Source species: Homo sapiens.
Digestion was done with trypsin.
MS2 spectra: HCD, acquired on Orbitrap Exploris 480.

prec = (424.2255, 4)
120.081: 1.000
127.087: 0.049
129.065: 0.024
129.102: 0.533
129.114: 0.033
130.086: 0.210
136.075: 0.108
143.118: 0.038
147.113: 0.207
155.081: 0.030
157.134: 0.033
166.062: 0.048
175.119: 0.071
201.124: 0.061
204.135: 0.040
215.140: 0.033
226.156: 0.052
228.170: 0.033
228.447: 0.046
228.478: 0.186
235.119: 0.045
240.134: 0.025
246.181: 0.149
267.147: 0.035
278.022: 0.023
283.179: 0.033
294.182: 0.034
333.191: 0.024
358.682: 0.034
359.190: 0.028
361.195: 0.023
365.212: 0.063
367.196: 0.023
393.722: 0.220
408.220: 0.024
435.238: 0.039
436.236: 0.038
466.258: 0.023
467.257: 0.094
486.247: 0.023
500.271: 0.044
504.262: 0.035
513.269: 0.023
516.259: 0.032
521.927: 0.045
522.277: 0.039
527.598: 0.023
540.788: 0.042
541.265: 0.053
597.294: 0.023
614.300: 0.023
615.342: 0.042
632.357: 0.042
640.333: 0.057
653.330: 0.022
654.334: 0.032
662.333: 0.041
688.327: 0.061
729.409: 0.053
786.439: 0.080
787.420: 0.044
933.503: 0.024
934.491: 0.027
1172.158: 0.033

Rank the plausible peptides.
1. LKEENFFGPKEEVK (confident, 99%)

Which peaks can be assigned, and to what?
120.081 immonium F
127.087 internal GP-CO
129.102 y1-H2O+
130.086 y1-NH3+
147.113 y1+
155.081 internal GP
226.156 internal PK
228.170 y2-H2O+
246.181 y2+
365.212 y6++
393.722 y7++
467.257 y8++
486.247 y4-H2O+
500.271 b4+
504.262 y4+
527.598 y13+++
540.788 y9++
597.294 b5-NH3+
615.342 y5-NH3+
632.357 y5+
653.330 y11-H2O++
662.333 y11++
729.409 y6+
786.439 y7+
933.503 y8+

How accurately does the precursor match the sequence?
Taking 424.2253 as the calculated m/z, the error equals +0.4 ppm.